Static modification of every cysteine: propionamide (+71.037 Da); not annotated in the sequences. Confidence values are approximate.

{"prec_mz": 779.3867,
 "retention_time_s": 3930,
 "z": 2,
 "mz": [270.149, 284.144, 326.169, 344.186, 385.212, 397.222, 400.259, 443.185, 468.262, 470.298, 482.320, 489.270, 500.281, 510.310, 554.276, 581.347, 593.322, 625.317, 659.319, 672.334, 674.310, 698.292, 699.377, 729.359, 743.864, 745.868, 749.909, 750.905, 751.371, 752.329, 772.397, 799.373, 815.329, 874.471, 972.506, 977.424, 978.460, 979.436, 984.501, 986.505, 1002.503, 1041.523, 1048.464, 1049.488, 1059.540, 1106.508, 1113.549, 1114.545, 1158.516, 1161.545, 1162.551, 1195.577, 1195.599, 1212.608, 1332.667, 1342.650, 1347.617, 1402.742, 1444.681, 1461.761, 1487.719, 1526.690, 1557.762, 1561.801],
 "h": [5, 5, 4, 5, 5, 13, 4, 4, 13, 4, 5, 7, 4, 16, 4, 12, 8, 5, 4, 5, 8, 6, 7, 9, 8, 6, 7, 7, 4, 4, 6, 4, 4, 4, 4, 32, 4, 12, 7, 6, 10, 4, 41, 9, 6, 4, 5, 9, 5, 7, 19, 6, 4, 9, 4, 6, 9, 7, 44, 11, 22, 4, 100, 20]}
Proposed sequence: IPWIAPECVEDSK
Reliability: 90%
Modifications: only the fixed ones | Chemical formula: C70H108N16O22S | Error: +2.8 ppm | Explained intensity: 45% | Backbone bonds with an ion: 5 of 12 | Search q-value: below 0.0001 | From protein: Tyrosine-protein kinase JAK1 (JAK1, P23458) | Residues: 756-768 | Protein's organism: Homo sapiens | Measured neutral mass: 1556.759 Da | Stretches of unproven order: P6-K13
Peaks accounted for:
m/z 977.424: y(8)
m/z 1048.464: y(9)
m/z 1161.545: y(10)
m/z 1347.617: y(11)
m/z 674.310: y(11)++
m/z 1444.681: y(12)
m/z 397.222: b(3)
m/z 510.310: b(4)
m/z 581.347: b(5)
m/z 1557.762: p
m/z 468.262: int(PWIA)

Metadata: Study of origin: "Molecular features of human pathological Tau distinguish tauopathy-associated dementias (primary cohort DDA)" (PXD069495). The sample derives from Homo sapiens. Protease used: trypsin. The data come from timsTOF Pro.